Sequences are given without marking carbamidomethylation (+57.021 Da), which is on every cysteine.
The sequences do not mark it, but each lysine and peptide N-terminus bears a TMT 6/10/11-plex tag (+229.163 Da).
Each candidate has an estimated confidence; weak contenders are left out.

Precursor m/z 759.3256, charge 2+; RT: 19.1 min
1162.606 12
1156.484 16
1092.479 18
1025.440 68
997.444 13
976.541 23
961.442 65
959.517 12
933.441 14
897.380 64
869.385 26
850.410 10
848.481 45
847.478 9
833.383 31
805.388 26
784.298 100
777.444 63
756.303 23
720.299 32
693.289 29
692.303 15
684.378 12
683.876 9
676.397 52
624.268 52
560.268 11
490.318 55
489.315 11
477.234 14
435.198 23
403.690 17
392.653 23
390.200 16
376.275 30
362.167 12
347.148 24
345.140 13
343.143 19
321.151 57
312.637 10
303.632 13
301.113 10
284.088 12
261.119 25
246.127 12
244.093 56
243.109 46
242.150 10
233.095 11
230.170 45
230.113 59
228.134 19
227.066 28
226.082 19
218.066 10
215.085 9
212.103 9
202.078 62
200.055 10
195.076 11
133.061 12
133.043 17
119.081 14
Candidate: CSM[Oxidation]CIQMTQN
How sure: 0.99
PTMs: oxidation on M3
Chemical formula: C55[13C]4H101N16[15N]O21S4
Matched intensity: 46%
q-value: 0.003
Precursor neutral mass: 1516.637 Da
Order taken from the database: none
What each peak is:
1162.606 12 unassigned
1156.484 16 b7
1092.479 18 b7-CH4SO
1025.440 68 b6
997.444 13 a6
976.541 23 unassigned
961.442 65 b6-CH4SO
959.517 12 unassigned
933.441 14 unassigned
897.380 64 b5
869.385 26 a5
850.410 10 unassigned
848.481 45 unassigned
847.478 9 unassigned
833.383 31 b5-CH4SO
805.388 26 unassigned
784.298 100 b4
777.444 63 unassigned
756.303 23 a4
720.299 32 b4-CH4SO
693.289 29 unassigned
692.303 15 unassigned
684.378 12 unassigned
683.876 9 unassigned
676.397 52 unassigned
624.268 52 b3
560.268 11 b3-CH4SO
490.318 55 unassigned
489.315 11 unassigned
477.234 14 b2
435.198 23 unassigned
403.690 17 unassigned
392.653 23 unassigned
390.200 16 b1
376.275 30 unassigned
362.167 12 y3
347.148 24 unassigned
345.140 13 y3-NH3
343.143 19 unassigned
321.151 57 unassigned
312.637 10 unassigned
303.632 13 unassigned
301.113 10 unassigned
284.088 12 unassigned
261.119 25 y2
246.127 12 unassigned
244.093 56 y2-NH3
243.109 46 y2-H2O
242.150 10 unassigned
233.095 11 unassigned
230.170 45 intact tag
230.113 59 unassigned
228.134 19 unassigned
227.066 28 unassigned
226.082 19 unassigned
218.066 10 unassigned
215.085 9 unassigned
212.103 9 unassigned
202.078 62 unassigned
200.055 10 unassigned
195.076 11 unassigned
133.061 12 y1
133.043 17 immonium C(cam)
119.081 14 unassigned

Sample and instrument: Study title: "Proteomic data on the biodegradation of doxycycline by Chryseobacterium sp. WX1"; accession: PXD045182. Biological source: Chryseobacterium sp. P567. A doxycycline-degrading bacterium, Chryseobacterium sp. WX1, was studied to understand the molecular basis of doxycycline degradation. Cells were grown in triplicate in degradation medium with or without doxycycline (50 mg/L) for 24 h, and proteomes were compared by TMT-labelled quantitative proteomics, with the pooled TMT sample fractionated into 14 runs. Recorded for this sample: strain: WX1; material: cells; time: 24 h; medium: doxycycline degradation medium. Peptides were generated by digestion with trypsin. Instrument used: Orbitrap Exploris 480. Fragmentation used: HCD.